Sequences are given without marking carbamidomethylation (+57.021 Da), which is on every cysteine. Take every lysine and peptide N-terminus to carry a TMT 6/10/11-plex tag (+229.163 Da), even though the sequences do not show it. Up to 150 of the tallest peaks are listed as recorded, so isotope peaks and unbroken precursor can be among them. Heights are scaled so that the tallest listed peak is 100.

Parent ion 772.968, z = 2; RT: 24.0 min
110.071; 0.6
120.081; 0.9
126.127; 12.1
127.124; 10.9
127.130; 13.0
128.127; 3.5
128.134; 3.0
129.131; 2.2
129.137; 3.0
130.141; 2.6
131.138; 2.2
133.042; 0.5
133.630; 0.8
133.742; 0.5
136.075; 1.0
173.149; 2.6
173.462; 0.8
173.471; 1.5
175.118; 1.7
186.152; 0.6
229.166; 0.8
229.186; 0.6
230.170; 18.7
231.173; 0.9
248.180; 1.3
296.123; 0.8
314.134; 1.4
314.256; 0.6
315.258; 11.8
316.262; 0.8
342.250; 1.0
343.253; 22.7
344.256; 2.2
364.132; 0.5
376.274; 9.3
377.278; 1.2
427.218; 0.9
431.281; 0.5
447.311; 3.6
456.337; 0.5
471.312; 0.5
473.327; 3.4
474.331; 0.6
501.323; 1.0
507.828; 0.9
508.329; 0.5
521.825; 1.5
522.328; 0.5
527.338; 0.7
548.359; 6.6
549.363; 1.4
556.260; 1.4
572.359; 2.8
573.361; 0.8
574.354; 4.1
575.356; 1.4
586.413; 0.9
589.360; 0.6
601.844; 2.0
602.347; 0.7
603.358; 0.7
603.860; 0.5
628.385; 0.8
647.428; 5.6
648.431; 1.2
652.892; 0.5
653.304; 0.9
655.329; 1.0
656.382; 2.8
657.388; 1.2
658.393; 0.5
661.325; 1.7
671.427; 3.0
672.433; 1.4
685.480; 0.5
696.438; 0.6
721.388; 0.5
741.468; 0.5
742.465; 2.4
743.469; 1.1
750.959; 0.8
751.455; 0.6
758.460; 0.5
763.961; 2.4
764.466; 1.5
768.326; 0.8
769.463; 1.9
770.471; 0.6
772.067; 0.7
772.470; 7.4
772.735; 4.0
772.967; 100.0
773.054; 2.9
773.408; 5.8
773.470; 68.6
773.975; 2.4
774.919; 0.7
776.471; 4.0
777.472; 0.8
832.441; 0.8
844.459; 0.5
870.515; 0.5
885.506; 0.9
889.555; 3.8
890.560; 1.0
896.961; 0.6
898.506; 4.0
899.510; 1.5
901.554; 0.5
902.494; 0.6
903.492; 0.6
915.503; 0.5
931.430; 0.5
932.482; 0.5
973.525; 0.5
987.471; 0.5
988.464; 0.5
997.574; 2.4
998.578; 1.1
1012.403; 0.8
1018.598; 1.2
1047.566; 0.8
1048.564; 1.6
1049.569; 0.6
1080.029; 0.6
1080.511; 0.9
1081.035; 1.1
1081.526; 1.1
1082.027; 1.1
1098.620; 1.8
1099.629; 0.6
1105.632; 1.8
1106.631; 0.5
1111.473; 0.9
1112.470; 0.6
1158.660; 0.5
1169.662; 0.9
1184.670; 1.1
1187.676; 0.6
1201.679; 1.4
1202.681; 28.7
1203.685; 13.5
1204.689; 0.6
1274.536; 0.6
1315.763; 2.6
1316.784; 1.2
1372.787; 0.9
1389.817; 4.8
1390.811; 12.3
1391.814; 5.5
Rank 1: LPSELEVTAK (prob. 0.99)
Modifications: only the fixed ones; Chemical formula: C64[13C]8H123N13[15N]2O21; Theoretical neutral mass: 1543.9227 Da; Cleavages seen: 9 of 9; Protein's organism: Chaetomium thermophilum; Observed mass: 1543.921 Da; Stretches of unproven order: none
Peak annotations:
m/z 126.127: reporter ion
m/z 127.124: reporter ion
m/z 127.130: reporter ion
m/z 128.127: reporter ion
m/z 128.134: reporter ion
m/z 129.131: reporter ion
m/z 129.137: reporter ion
m/z 130.141: reporter ion
m/z 131.138: reporter ion
m/z 230.170: intact tag
m/z 231.173: intact tag 13C
m/z 296.123: internal-PSE-H2O
m/z 314.134: internal-PSE
m/z 315.258: a1
m/z 316.262: a1 13C
m/z 343.253: b1
m/z 344.256: b1 13C
m/z 376.274: y1
m/z 377.278: y1 13C
m/z 427.218: internal-PSEL
m/z 447.311: y2
m/z 527.338: b3
m/z 548.359: y3
m/z 549.363: y3 13C
m/z 556.260: internal-PSELE
m/z 601.844: y9^2
m/z 602.347: y9^2 13C
m/z 628.385: a4
m/z 647.428: y4
m/z 648.431: y4 13C
m/z 655.329: internal-PSELEV
m/z 656.382: b4
m/z 657.388: b4 13C
m/z 658.393: b4 13C2
m/z 741.468: a5
m/z 758.460: y5-H2O
m/z 763.961: precursor-H2O^2
m/z 764.466: precursor-H2O^2 13C
m/z 769.463: b5
m/z 770.471: b5 13C
m/z 772.967: precursor^2
m/z 773.470: precursor^2 13C
m/z 773.975: precursor^2 13C2
m/z 776.471: y5
m/z 777.472: y5 13C
m/z 870.515: a6
m/z 889.555: y6
m/z 890.560: y6 13C
m/z 898.506: b6
m/z 899.510: b6 13C
m/z 997.574: b7
m/z 998.578: b7 13C
m/z 1018.598: y7
m/z 1098.620: b8
m/z 1099.629: b8 13C
m/z 1105.632: y8
m/z 1106.631: y8 13C
m/z 1169.662: b9
m/z 1184.670: y9-H2O
m/z 1202.681: y9
m/z 1203.685: y9 13C
m/z 1204.689: y9 13C2

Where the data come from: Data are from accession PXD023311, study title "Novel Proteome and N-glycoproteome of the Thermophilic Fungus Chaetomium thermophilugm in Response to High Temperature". The sample was taken from Thermochaetoides thermophila. Recorded for this sample: strain: CGMCC 3.17990; material: mycelium; medium: CCM medium; time: 3 days growth; temperature: 30, 50 and 55 °C mixed in one TMT set; fraction: 2. Protease used: trypsin. Precursors were fragmented using HCD; instrument: Q Exactive Plus.